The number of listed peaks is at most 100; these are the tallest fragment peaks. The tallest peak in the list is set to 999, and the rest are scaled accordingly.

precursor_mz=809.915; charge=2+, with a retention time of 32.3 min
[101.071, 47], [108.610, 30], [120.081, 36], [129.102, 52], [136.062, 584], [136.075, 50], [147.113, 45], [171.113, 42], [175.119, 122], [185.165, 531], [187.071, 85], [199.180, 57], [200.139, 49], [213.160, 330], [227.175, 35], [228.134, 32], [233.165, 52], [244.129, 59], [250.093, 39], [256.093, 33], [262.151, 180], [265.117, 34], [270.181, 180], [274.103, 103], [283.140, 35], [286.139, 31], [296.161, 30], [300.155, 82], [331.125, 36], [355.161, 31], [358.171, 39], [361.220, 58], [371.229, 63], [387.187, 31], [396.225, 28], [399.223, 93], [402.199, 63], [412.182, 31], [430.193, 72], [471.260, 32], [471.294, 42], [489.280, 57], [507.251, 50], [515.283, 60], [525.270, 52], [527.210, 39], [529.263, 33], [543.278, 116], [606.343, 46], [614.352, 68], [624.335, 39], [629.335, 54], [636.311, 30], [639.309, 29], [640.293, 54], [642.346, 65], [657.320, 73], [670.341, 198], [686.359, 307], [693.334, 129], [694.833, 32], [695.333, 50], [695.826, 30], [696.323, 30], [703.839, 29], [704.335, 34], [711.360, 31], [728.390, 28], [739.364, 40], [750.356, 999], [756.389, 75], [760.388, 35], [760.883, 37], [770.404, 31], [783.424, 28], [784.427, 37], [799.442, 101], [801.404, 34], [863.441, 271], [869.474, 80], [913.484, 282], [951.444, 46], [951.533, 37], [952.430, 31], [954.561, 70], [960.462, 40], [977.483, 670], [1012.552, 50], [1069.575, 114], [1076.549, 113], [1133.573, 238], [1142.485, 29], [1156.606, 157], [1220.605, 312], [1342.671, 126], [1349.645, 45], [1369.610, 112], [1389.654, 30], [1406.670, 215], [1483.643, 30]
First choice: VLGESGVNIGGM[+15.9949]QVSR
How sure: 99%
Formula: C66H115N21O24S
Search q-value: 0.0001
Fragment annotation:
mz,ion
101.071,immonium Q
171.113,internal LG
175.119,y1
185.165,a2
187.071,internal GE
200.139,internal NI-CO
213.160,b2
228.134,internal NI
244.129,internal SGV
256.093,internal GES-H2O
262.151,y2
270.181,b3
274.103,internal GES
300.155,internal LGE
331.125,internal GESG
358.171,internal SGVN
361.220,y3
371.229,a4
387.187,internal LGES
399.223,b4
489.280,y4
515.283,a6
525.270,b6-H2O
543.278,b6
614.352,a7
624.335,b7-H2O
629.335,y6-CH4SO
636.311,y5
642.346,b7
686.359,y7-CH4SO
693.334,y6
694.833,y14-H2O^2
695.333,y14-H2O^2 13C
703.839,y14^2
704.335,y14^2 13C
728.390,a8
739.364,b8-NH3
750.356,y7
756.389,b8
760.388,y15^2
760.883,y15^2 13C
799.442,y8-CH4SO
801.404,p-NH3^2
863.441,y8
869.474,b9
913.484,y9-CH4SO
960.462,y9-NH3
977.483,y9
1012.552,y10-CH4SO
1069.575,y11-CH4SO
1076.549,y10
1133.573,y11
1156.606,y12-CH4SO
1220.605,y12
1342.671,y14-CH4SO
1349.645,y13
1389.654,y14-NH3
1406.670,y14

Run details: Enzymatic digestion was performed using trypsin. Fragmentation: HCD; instrument: Orbitrap Exploris 480.